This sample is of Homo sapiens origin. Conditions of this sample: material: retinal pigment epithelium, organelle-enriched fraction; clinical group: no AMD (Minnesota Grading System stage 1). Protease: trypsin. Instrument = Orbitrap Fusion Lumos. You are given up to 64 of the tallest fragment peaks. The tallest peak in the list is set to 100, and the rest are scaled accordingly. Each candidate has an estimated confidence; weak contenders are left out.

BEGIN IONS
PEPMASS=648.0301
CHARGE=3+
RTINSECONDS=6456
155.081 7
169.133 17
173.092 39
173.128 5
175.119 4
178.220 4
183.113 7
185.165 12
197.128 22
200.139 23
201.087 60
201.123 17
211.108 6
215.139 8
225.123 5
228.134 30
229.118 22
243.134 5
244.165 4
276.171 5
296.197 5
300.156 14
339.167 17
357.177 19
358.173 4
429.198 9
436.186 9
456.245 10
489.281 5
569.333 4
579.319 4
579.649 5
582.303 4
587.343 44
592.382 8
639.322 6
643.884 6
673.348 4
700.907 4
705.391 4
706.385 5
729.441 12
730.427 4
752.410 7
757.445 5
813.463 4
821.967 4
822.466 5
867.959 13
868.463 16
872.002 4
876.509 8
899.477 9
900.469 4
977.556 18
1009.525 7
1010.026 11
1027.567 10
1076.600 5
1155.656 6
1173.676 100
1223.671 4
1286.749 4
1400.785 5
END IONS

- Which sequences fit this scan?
  AEVEINIPVTFHGLFKK, almost certain

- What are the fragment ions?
  - 1173.676: y10+
- 201.087: b2+
- 587.343: y10++
- 173.092: a2+
- 228.134: int(IN)
- 200.139: int(IN-CO)
- 197.128: int(PV)
- 229.118: int(EV)
- 357.177: int(EIN)
- 977.556: y8+
- 201.123: int(VT)
- 169.133: int(PV-CO)
- 339.167: int(EIN-H2O)
- 300.156: b3+
- 729.441: y6+
- 456.245: int(VEIN)
- 429.198: b4+
- 592.382: y5+
- 215.139: int(EI-CO)
- 876.509: y7+
- 183.113: int(VT-H2O)
- 211.108: int(EV-H2O)
- 639.322: int(PVTFHG)
- 643.884: y11++
- 1155.656: y10-H2O+
- 225.123: int(EI-H2O)
- 276.171: int(FK)
- 489.281: y8++
- 173.128: int(VT-CO)
- 757.445: y13++
- 822.466: y14++ M+1
- 243.134: int(EI)
- 700.907: y12++
- 821.967: y14++
- 1286.749: y11+
- 582.303: int(PVTFH)
- 813.463: y14-NH3++

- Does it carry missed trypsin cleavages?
  1 left uncut: after K16.

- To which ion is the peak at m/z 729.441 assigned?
  Peak m/z 729.441 -> y6+: the last 6 residues (HGLFKK), charge 1+.

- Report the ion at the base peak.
  At m/z 1173.676 the ion is y10+, which denotes the last 10 residues (PVTFHGLFKK), charge 1+.

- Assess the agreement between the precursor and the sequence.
  Against the calculated m/z of 648.0314, the error is -2.0 ppm.